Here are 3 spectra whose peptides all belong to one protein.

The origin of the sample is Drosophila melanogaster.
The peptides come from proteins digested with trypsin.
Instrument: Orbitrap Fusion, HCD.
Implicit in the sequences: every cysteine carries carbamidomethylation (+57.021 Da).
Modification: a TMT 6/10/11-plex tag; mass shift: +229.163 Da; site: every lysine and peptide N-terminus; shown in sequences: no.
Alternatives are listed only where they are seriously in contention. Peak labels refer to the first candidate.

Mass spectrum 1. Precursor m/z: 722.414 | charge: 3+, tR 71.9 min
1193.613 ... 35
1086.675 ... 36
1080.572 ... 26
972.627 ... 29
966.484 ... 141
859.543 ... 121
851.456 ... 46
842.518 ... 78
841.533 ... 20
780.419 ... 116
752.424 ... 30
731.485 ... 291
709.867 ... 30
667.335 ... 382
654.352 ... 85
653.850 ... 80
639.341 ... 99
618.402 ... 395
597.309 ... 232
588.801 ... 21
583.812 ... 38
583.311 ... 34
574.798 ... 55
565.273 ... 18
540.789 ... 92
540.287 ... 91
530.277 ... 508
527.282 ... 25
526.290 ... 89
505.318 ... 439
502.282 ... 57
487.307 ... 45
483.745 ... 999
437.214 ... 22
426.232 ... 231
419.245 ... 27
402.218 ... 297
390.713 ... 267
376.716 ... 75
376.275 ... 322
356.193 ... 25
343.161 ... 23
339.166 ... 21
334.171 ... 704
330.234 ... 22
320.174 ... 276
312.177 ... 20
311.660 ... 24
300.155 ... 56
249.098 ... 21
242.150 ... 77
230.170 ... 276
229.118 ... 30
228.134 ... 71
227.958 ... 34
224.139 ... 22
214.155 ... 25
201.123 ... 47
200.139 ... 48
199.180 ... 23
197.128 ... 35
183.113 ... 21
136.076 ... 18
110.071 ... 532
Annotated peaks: 376.275 (y1); 505.318 (y2); 618.402 (y3); 731.485 (y4); 859.543 (y5); 972.627 (y6); 1086.675 (y7); 402.218 (b2); 530.277 (b3); 667.335 (b4); 334.171 (b4²⁺); 780.419 (b5); 390.713 (b5²⁺); 851.456 (b6); 426.232 (b6²⁺); 966.484 (b7); 483.745 (b7²⁺); 540.287 (b8²⁺); 1193.613 (b9); 597.309 (b9²⁺); 653.850 (b10²⁺); 487.307 (y2-H2O); 841.533 (y5-H2O); 842.518 (y5-NH3); 588.801 (b9-NH3²⁺); 502.282 (a3); 639.341 (a4); 752.424 (a5); 200.139 (int(IN-CO)); 201.123 (int(DI-CO)); 214.155 (int(LQ-CO)); 228.134 (int(IN)); 229.118 (int(DI)); 242.150 (int(LQ)); 300.155 (int(LAD)); 343.161 (int(DIN)); 356.193 (int(NLQ)); 437.214 (int(HLAD)); 110.071 (H immonium); 230.170 (cleaved tag); 540.789 (b8²⁺ 13C); 654.352 (b10²⁺ 13C)
Peptide matches: {"GDQHLADINLQLIEK": 0.99}

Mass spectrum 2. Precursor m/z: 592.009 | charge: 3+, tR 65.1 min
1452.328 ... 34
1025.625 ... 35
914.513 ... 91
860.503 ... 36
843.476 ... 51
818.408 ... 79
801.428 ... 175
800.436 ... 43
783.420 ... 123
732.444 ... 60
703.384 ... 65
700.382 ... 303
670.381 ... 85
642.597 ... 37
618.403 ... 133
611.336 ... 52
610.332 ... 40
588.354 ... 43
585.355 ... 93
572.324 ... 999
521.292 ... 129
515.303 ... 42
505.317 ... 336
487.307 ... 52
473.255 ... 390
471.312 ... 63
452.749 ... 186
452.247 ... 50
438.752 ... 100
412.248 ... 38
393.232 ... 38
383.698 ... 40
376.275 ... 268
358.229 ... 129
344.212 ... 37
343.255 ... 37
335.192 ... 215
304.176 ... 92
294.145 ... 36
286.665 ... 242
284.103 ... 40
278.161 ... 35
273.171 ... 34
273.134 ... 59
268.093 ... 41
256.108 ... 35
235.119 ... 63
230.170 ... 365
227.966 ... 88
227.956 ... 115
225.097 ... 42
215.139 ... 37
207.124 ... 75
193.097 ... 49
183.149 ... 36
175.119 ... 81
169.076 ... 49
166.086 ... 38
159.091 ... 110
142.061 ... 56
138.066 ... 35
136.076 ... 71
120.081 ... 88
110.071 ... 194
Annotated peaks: 376.275 (y1); 505.317 (y2); 618.403 (y3); 732.444 (y4); 860.503 (y5); 358.229 (b1); 471.312 (b2); 585.355 (b3); 700.382 (b4); 801.428 (b5); 914.513 (b6); 487.307 (y2-H2O); 843.476 (y5-NH3); 783.420 (b5-H2O); 230.170 (cleaved tag)
Peptide matches: {"QLNDTIQNLEK": 0.99}

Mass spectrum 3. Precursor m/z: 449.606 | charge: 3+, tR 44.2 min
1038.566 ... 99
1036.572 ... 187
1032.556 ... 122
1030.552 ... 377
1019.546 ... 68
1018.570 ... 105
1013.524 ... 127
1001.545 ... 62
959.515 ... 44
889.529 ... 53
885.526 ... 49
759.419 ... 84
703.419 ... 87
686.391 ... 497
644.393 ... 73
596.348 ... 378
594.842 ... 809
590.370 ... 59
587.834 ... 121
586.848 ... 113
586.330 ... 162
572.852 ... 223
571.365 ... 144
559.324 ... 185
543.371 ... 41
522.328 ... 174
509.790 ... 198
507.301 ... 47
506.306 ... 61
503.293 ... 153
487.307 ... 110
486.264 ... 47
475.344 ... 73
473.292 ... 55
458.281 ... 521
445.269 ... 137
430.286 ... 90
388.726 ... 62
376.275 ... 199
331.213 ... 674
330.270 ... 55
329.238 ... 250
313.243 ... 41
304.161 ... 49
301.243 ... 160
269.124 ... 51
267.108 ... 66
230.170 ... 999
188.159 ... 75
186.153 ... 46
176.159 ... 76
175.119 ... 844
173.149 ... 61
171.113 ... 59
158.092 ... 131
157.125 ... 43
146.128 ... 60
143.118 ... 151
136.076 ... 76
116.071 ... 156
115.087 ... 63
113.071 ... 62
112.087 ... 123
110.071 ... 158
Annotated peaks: 175.119 (y1); 304.161 (y2); 331.213 (y3²⁺); 388.726 (y4²⁺); 889.529 (y5); 445.269 (y5²⁺); 1018.570 (y6); 509.790 (y6²⁺); 329.238 (b1); 458.281 (b2); 571.365 (b3); 686.391 (b4); 522.328 (b5²⁺); 586.848 (b6²⁺); 158.092 (y1-NH3); 644.393 (y3-NH3); 759.419 (y4-NH3); 1001.545 (y6-NH3); 301.243 (a1); 430.286 (a2); 543.371 (a3); 473.292 (int(DK)); 487.307 (int(KE)); 112.087 (R-NH3 immonium); 230.170 (cleaved tag)
Peptide matches: {"VELDKER": 0.99}

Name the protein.
Mushroom body defect, isoform H (mud, Q8IR55).